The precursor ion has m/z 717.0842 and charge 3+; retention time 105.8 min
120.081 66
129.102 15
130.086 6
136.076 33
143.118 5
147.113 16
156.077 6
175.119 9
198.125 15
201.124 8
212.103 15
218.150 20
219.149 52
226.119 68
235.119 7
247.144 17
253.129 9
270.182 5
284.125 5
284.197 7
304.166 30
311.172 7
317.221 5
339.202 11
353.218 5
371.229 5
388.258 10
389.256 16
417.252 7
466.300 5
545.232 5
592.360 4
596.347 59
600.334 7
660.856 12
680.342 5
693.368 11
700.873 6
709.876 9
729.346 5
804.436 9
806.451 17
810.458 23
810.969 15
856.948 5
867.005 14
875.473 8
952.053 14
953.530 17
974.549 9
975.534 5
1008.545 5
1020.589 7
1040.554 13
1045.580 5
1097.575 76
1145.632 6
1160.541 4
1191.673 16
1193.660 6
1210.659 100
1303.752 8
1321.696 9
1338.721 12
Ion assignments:
immonium F	120.081
y1-H2O	129.102
y1-NH3	130.086
y1	147.113
y2-NH3	201.124
y2	218.150
a2	219.149
b2	247.144
internal VGL	270.182
internal PDA	284.125
internal GLI	284.197
b3	304.166
y3	317.221
internal AAVP	339.202
y4-NH3	371.229
y4	388.258
a4	389.256
b4	417.252
internal PPRAAV	592.360
y12(2+)	596.347
y6	600.334
y16(2+)	810.458
y17(2+)	867.005
y19(2+)	952.053
y12	1191.673
Likeliest peptide: FVGLISLIDPPRAAVPDAVAK
Probability correct: 99%
Modified residues: none | Intensity explained: 43% | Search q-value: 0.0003 | Protein match: Sodium/potassium ATPase alpha (D2IJE9) | Residues: 35-55 | Measured neutral mass: 2148.231 Da | Order not fixed by the main ion series: F1-V2, S6-D9, P10-V15, P16-D17

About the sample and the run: Enzyme: trypsin. Instrument of acquisition: Q Exactive HF.